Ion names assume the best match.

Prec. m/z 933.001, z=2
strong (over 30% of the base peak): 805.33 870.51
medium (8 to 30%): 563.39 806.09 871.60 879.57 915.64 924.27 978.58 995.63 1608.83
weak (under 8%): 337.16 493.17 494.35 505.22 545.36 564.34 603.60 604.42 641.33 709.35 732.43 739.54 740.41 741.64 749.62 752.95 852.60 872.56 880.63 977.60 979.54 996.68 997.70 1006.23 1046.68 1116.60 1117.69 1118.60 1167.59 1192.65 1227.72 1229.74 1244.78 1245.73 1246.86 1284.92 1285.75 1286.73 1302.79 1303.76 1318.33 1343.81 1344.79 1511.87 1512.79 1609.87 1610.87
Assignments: y4 at 563.39 | y7 +PPL at 870.51 | y9 +FV at 1116.60 | y10 +Q at 1244.78 | y14 at 1608.83 | y14^2 at 805.33 | b9 at 995.63 | b12 +PPL at 1302.79 | y4-H2O at 545.36 | y7-H2O at 852.60 | b6-NH3 at 604.42 | b7-NH3 at 732.43 | b8-NH3 at 879.57 | b9-H2O at 977.60 | b9-NH3 at 978.58 | b12-NH3 at 1285.75 | parent-H2O^2 at 924.27 | y4 M+1 at 564.34 | b8-NH3 M+1 at 880.63 | b9-NH3 M+1 at 979.54 | b9 M+1 at 996.68 | y9 M+1 at 1117.69 | b12-NH3 M+1 at 1286.73 | y14 M+1 at 1609.87
Suggested sequence: QQPPAVQFVPPLPEW[Trp->Kynurenin]K
Assignment confidence: highly likely, 85%
Alternative assignments: none close
Elemental formula: C89H133N21O23
Matched intensity: 69%
Cleavages seen: 5 of 15
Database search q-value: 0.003
From protein: Lysine-specific histone demethylase 1A (KDM1A, O60341)
Location: 632-647
Taxon: Homo sapiens
Observed mass: 1863.987 Da
Order taken from the database: P3-V6, F8-V9, P10-L12, P13-K16

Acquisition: The sample comes from Homo sapiens. Recorded for this sample: strain: MCF-7; material: cells; extract: immunoprecipitate, in-gel trypsin digest. For digestion, trypsin was used. Fragment m/z values are accurate only to about 0.5.